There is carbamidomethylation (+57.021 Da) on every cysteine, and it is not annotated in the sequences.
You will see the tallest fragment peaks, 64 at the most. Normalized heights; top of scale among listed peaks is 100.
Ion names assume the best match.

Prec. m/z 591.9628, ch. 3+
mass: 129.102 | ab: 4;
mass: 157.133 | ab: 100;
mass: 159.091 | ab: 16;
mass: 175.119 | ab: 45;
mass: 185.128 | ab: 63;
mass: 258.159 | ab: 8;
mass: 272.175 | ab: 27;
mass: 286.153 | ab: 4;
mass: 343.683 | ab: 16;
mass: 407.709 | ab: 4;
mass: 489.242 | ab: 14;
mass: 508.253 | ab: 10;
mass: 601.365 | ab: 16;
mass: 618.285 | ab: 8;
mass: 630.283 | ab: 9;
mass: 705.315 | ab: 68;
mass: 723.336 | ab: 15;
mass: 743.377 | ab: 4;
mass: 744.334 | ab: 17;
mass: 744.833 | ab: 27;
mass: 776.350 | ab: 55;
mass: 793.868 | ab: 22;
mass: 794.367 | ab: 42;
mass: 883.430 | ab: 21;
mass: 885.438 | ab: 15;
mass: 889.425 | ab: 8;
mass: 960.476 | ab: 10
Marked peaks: 175.119: y1, 489.242: y4, 618.285: y5, 705.315: y6, 776.350: y7, 889.425: y8, 960.476: y9, 286.153: b2, 630.283: b5, 743.377: b6, 885.438: b8, 258.159: a2, 157.133: int. IA-CO, 185.128: int. IA, 159.091: imm(W)
ID: WVESQIAALASEQADR
Estimated probability: 0.99
Molecular formula: C76H120N22O27; Calculated monoisotopic mass: 1772.8693 Da; Error: -1.6 ppm; Bond coverage: 10 of 15; Precursor neutral mass: 1772.867 Da

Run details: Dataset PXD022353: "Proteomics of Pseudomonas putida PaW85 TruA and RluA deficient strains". Taxonomy: Pseudomonas putida KT2440. The sample: strain: PaW85 (KT2440 isogenic); material: whole cells; genotype: rluA deletion; medium: M9 glucose + casamino acids; time: mid-log phase. Digestion was done with trypsin. Instrument used: LTQ Orbitrap XL.